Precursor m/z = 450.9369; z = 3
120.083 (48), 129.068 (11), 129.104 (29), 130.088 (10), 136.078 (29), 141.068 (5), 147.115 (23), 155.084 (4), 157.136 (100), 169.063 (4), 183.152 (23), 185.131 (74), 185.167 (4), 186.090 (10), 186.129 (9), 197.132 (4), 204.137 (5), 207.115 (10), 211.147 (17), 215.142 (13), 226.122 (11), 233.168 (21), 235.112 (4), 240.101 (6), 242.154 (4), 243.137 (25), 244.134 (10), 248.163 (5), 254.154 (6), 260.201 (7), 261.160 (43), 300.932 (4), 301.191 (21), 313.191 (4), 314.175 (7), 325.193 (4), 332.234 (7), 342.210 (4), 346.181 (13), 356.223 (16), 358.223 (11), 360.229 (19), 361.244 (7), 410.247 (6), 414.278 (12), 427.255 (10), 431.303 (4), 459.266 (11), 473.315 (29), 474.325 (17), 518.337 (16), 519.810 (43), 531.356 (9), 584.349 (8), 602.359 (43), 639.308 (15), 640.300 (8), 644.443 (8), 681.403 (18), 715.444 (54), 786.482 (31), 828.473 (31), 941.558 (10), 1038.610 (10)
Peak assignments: Imm-F = 120.083, int(AG) = 129.068, y1-H2O+ = 129.104, y1-NH3+ = 130.088, Imm-Y = 136.078, y1+ = 147.115, a2+ = 157.136, int(PL-CO) = 183.152, b2+ = 185.131, int(PL) = 211.147, int(GAP) = 226.122, b3+ = 242.154, int(SVG) = 244.134, b4+ = 313.191, y3+ = 332.234, b5+ = 410.247, y4-NH3+ = 414.278, y4+ = 431.303, y5+ = 518.337, y9++ = 519.810, y6+ = 681.403, y7+ = 828.473, y8+ = 941.558, y9+ = 1038.610
Candidate sequences:
- IAGAPLFYSVGKK, 98%
Molecular formula: C65H103N15O16; Monoisotopic mass: 1349.7707 Da; Intensity explained: 51%; Bonds covered: 10 of 12; Measured neutral mass: 1349.789 Da
Likely co-fragmented peptide: LAIELVNK, 2+, precursor 450.29. Ions: y2+ = 261.160, y3+ = 360.229, y4+ = 473.315, y5+ = 602.359, y6+ = 715.444, y7+ = 786.482

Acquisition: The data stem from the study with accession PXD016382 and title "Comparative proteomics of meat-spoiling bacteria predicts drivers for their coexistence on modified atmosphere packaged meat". Sample details: material: bacterial cells; medium: meat simulation medium; time: exponential growth phase. Cleavage enzyme: trypsin. Note that the data were acquired on Q Exactive HF-X with HCD fragmentation.